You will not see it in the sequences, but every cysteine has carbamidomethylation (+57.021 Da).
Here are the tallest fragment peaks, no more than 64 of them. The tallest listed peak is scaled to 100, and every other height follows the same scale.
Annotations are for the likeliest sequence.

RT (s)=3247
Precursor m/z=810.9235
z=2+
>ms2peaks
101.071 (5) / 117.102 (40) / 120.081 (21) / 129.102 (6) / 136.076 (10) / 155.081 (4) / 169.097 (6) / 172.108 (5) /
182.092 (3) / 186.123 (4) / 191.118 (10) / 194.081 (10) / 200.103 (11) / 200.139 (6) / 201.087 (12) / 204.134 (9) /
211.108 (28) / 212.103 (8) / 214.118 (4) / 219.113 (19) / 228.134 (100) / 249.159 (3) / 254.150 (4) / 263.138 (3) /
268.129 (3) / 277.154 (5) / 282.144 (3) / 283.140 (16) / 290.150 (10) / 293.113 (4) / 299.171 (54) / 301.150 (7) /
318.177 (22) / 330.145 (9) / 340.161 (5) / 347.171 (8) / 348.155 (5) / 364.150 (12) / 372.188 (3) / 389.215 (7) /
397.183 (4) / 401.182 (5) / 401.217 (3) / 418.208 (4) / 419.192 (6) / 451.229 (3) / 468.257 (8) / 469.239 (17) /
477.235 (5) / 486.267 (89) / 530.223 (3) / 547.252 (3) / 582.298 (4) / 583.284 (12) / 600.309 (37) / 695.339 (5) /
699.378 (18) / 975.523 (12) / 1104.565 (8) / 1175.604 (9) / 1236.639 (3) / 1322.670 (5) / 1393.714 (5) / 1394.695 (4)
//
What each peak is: 204.134 y_2, 318.177 y_3, 389.215 y_4, 486.267 y_5, 600.309 y_6, 699.378 y_7, 975.523 y_9, 1104.565 y_10, 1175.604 y_11, 1322.670 y_12, 1393.714 y_13, 228.134 b_2, 299.171 b_3, 129.102 y_1-H2O, 186.123 y_2-H2O, 301.150 y_3-NH3, 372.188 y_4-NH3, 469.239 y_5-NH3, 583.284 y_6-NH3, 211.108 b_2-NH3, 282.144 b_3-NH3, 200.139 a_2, 169.097 int. PA, 172.108 int. QA-CO, 191.118 int. AF-CO, 200.103 int. QA, 201.087 int. AE, 212.103 int. NP, 214.118 int. VN, 219.113 int. AF, 249.159 int. YL-CO, 277.154 int. YL, 283.140 int. NPA, 290.150 int. AFA, 293.113 int. EY, 330.145 int. FAE-H2O, 340.161 int. PANG, 347.171 int. QAF, 348.155 int. FAE, 364.150 int. AEY, 397.183 int. NPAN, 418.208 int. QAFA, 419.192 int. AFAE, 477.235 int. AEYL, 101.071 Imm-Q, 120.081 Imm-F, 136.076 Imm-Y
Best hit: VQAFAEYLVNPANGK [secure]
Modifications: none; Elemental formula: C74H113N19O22; Share of listed intensity explained: 86%; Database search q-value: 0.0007; Protein match: Phosphate-binding protein (Synpcc7942_2444, Q31KE5); Residues: 278-292; Species: Synechococcus elongatus; Neutral mass: 1619.832 Da; Cleavage: one end was not made by the enzyme

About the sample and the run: Taxonomy: Synechococcus elongatus PCC 7942 = FACHB-805. The sample: strain: PCC 7942; material: isolated thylakoid membranes; genotype: wild type; medium: BG11; treatment: growth light (40 µmol photons m-2 s-1); time: 14 days. Proteins were cut into peptides with trypsin. The instrument used was Q Exactive.